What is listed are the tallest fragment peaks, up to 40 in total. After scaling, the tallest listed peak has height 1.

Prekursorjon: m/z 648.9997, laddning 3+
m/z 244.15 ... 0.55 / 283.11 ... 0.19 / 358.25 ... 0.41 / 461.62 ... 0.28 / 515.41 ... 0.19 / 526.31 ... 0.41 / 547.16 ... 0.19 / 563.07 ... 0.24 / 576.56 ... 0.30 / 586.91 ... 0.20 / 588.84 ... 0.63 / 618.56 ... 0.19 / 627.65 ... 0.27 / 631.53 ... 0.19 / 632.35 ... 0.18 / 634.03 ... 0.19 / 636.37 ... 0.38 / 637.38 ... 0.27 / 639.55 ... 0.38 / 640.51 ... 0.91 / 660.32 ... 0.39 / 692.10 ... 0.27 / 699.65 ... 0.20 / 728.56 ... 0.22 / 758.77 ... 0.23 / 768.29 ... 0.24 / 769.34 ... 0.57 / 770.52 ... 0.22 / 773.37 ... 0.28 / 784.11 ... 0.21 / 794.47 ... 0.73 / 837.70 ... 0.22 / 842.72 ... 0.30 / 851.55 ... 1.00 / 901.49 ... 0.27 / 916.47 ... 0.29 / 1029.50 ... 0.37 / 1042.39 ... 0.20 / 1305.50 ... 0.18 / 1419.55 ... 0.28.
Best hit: TPNAYILQQFENPANPK
Chance of being right: 0.99
Not ruled out: none
Molecular formula: C88H133N23O27
Calculated mass: 1943.9741 Da
Precursor error: +1.6 ppm
Share of listed intensity explained: 66%
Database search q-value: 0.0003
Peak assignments:
244.15: y2
358.25: y3
515.41: b9²⁺
526.31: y5
547.16: b5
586.91: y10²⁺
588.84: b10²⁺
640.51: y6
660.32: b6
699.65: y12²⁺
758.77: b13²⁺
769.34: y7
770.52: y7 13C
773.37: b7
794.47: b14²⁺
842.72: b15-H2O²⁺
851.55: b15²⁺
901.49: b8
916.47: y8
1029.50: b9
1305.50: b11
1419.55: b12

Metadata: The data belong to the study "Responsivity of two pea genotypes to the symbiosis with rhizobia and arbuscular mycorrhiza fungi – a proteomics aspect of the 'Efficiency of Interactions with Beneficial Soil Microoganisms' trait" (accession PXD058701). The sample was sourced from Lathyrus oleraceus. Sample details: strain: k-3358 (low responsive); material: root; treatment: non-inoculated control; time: 4 weeks growth; medium: non-sterile soil. The digesting enzyme was trypsin. Tandem mass spectra were obtained on LTQ Orbitrap by means of CID fragmentation. Fragment m/z values are accurate only to about 0.5.